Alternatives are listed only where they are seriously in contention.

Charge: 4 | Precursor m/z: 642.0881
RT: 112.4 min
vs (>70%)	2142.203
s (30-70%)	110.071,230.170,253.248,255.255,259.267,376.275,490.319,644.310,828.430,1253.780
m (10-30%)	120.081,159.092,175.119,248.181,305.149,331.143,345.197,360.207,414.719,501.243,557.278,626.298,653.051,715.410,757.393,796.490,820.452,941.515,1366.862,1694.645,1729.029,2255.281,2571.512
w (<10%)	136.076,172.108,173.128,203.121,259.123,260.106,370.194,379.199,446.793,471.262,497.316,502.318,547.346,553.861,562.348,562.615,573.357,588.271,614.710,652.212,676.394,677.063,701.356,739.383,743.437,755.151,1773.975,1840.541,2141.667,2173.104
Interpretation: [+229.1629]-DPDSIALMVMQAMLGSWNK[+229.1629] [confident, 99%]
PTMs: a TMT 6/10/11-plex tag on the N-terminus and a TMT 6/10/11-plex tag on K19
Molecular formula: C107[13C]8H187N25[15N]2O32S3
Theoretical neutral mass: 2564.3207 Da
Mass error: +1.0 ppm
Intensity explained: 34%
Cleavages seen: 10 of 18
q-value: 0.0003
Protein: mitochondrial processing peptidase (KIW84_034697, A0A9D4Y4M4)
Neutral mass: 2564.323 Da
Order not fixed by the main ion series: P2-D3, M8-L14, G15-S16
Peak assignments: 159.092 is imm. W; 230.170 is tag ion; 331.143 is int MQA; 345.197 is b1; 376.275 is y1; 490.319 is y2; 557.278 is b3; 626.298 is b4-H2O; 644.310 is b4; 676.394 is y3; 739.383 is b5-H2O; 757.393 is b5; 820.452 is y5; 828.430 is b6; 941.515 is b7

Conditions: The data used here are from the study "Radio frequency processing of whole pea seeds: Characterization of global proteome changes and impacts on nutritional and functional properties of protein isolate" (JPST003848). The sample analysed here came from Lathyrus oleraceus subsp. oleraceus. Recorded for this sample: material: seed protein isolate. The protein sample was treated with trypsin for digestion. Measured on Q Exactive.